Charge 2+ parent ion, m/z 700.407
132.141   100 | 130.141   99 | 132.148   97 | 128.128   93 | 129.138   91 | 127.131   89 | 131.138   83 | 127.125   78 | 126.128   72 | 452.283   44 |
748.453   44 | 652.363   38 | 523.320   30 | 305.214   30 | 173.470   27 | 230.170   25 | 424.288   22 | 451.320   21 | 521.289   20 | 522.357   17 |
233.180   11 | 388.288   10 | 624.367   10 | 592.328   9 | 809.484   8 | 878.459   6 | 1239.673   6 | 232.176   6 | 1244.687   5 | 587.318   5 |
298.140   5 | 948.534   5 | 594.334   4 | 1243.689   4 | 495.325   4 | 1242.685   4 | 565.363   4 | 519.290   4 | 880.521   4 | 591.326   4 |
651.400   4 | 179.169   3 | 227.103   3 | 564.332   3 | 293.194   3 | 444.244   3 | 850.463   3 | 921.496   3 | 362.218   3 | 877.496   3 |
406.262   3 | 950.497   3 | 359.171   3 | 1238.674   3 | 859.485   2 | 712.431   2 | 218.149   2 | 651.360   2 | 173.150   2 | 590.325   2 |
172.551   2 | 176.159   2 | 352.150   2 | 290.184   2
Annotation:
| m/z | ion |
|---|---|
| 452.28 | b1 |
| 748.45 | y4 |
| 652.36 | b3 |
| 523.32 | b2 |
| 305.21 | tag ion |
| 424.29 | a1 |
| 451.32 | y1 |
| 522.36 | y2 |
| 624.37 | a3 |
| 878.46 | b5 |
| 948.53 | y6 |
| 495.33 | a2 |
| 651.40 | y3 |
| 850.46 | a5 |
| 877.50 | y5 |
| 859.49 | y5-H2O |
First choice: [+304.2054]-FAEPEAK[+304.2054]
Probability: 99%
Explained intensity: 22%; Source protein: Eukaryotic peptide chain release factor subunit 1 (SUP45, P12385); Location: 341-347

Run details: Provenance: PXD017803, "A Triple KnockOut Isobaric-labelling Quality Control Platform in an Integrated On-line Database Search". Species of origin: Saccharomyces cerevisiae. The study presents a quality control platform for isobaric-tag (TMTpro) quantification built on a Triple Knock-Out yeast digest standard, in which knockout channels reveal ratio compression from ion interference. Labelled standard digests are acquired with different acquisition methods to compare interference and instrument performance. Digested with trypsin. Ions fragmented via HCD.